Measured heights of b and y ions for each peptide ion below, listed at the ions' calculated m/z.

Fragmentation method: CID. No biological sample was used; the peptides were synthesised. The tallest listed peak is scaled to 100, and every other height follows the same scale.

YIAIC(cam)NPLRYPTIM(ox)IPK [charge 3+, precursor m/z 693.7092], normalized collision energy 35
277.1547 | 6 [b2]; 348.1918 | 3 [b3]; 408.2384 | 1 [y7²⁺]; 551.2973 | 3 [b9²⁺]; 567.8206 | 1 [y9²⁺]; 632.8290 | 3 [b10²⁺]; 672.8890 | 3 [y11²⁺]; 718.4167 | 1 [y6]; 729.9105 | 3 [y12²⁺]; 809.9258 | 16 [y13²⁺];
815.4695 | 4 [y7]; 866.4678 | 14 [y14²⁺]; 901.9864 | 100 [y15²⁺]; 918.4810 | 2 [b15²⁺]; 958.5284 | 1 [y16²⁺]; 978.5328 | 2 [y8]

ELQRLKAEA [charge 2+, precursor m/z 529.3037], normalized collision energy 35
219.0975 | 6 [y2]; 243.1339 | 8 [b2]; 266.1605 | 1 [y5²⁺]; 290.1347 | 19 [y3]; 320.6925 | 1 [b5²⁺]; 344.2110 | 3 [y6²⁺]; 371.1925 | 7 [b3]; 384.7400 | 6 [b6²⁺]; 408.2403 | 17 [y7²⁺]; 418.2296 | 50 [y4];
420.2585 | 50 [b7²⁺]; 464.7823 | 61 [y8²⁺]; 484.7798 | 85 [b8²⁺]; 640.3777 | 33 [b5]; 687.4148 | 51 [y6]; 768.4727 | 100 [b6]; 815.4734 | 31 [y7]; 839.5098 | 33 [b7]; 928.5574 | 3 [y8]

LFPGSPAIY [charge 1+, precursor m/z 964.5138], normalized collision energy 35
463.2551 | 10 [y4]; 502.2660 | 1 [b5]; 550.2871 | 1 [y5]; 599.3188 | 2 [b6]; 670.3559 | 3 [b7]; 704.3614 | 100 [y7]; 783.4399 | 35 [b8]; 851.4298 | 2 [y8]

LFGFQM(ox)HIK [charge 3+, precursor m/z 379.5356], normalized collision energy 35
261.1598 | 10 [b2]; 410.2127 | 1 [y6²⁺]; 439.2049 | 100 [b7²⁺]; 512.2577 | 25 [y8²⁺]

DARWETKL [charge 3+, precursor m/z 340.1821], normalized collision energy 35
130.6021 | 6 [y2²⁺]; 132.1019 | 3 [y1]; 172.0899 | 3 [b3²⁺]; 187.0713 | 12 [b2]; 260.1969 | 2 [y2]; 265.1295 | 7 [b4²⁺]; 329.6508 | 20 [b5²⁺]; 343.1725 | 3 [b3]; 361.2445 | 25 [y3]; 416.7374 | 100 [y6²⁺];
444.2221 | 6 [b7²⁺]; 452.2560 | 12 [y7²⁺]; 490.2871 | 6 [y4]; 529.2518 | 4 [b4]; 676.3665 | 2 [y5]

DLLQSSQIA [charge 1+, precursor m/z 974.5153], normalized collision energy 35
342.2024 | 1 [b3]; 470.2609 | 2 [b4]; 505.2617 | 2 [y5]; 557.2930 | 4 [b5]; 633.3203 | 3 [y6]; 644.3250 | 9 [b6]; 746.4043 | 2 [y7]; 772.3835 | 20 [b7]; 885.4677 | 100 [b8]

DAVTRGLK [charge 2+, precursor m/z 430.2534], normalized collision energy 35
147.1128 | 9 [y1]; 187.0713 | 19 [b2]; 260.1969 | 2 [y2]; 286.1397 | 5 [b3]; 287.6872 | 2 [y5²⁺]; 317.2183 | 4 [y3]; 337.2214 | 43 [y6²⁺]; 357.2007 | 2 [b7²⁺]; 372.7400 | 100 [y7²⁺]; 387.1874 | 2 [b4];
473.3195 | 5 [y4]; 543.2885 | 4 [b5]; 574.3671 | 50 [y5]; 600.3100 | 4 [b6]; 673.4355 | 22 [y6]; 713.3940 | 31 [b7]

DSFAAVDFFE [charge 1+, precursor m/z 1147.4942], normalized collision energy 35
442.1973 | 1 [y3]; 492.2089 | 3 [b5]; 557.2242 | 2 [y4]; 591.2773 | 15 [b6]; 656.2926 | 4 [y5]; 706.3043 | 10 [b7]; 727.3297 | 5 [y6]; 798.3668 | 5 [y7]; 853.3727 | 58 [b8]; 945.4352 | 4 [y8];
1000.4411 | 100 [b9]

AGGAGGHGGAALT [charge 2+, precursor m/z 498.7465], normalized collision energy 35
233.1496 | 7 [y2]; 257.1244 | 2 [b4]; 342.1772 | 1 [y8²⁺]; 375.2238 | 1 [y4]; 382.6754 | 8 [b11²⁺]; 432.2453 | 1 [y5]; 434.7172 | 5 [y11²⁺]; 439.2174 | 100 [b12²⁺]; 463.2279 | 2 [y12²⁺]; 489.2667 | 6 [y6];
508.2263 | 2 [b7]; 622.2692 | 1 [b9]; 683.3471 | 2 [y8]; 693.3063 | 7 [b10]; 740.3686 | 7 [y9]; 764.3434 | 28 [b11]; 877.4275 | 18 [b12]

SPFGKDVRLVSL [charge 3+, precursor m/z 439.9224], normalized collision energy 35
132.1019 | 7 [y1]; 185.0921 | 3 [b2]; 219.1339 | 16 [y2]; 316.6556 | 2 [b6²⁺]; 318.2024 | 7 [y3]; 332.1605 | 2 [b3]; 343.7316 | 12 [y6²⁺]; 366.1898 | 2 [b7²⁺]; 401.2451 | 3 [y7²⁺]; 431.2864 | 33 [y4];
493.8033 | 3 [y9²⁺]; 500.7823 | 1 [b9²⁺]; 550.3166 | 50 [b10²⁺]; 567.3375 | 23 [y10²⁺]; 593.8326 | 100 [b11²⁺]; 615.8639 | 1 [y11²⁺]; 632.3038 | 2 [b6]; 686.4559 | 1 [y6]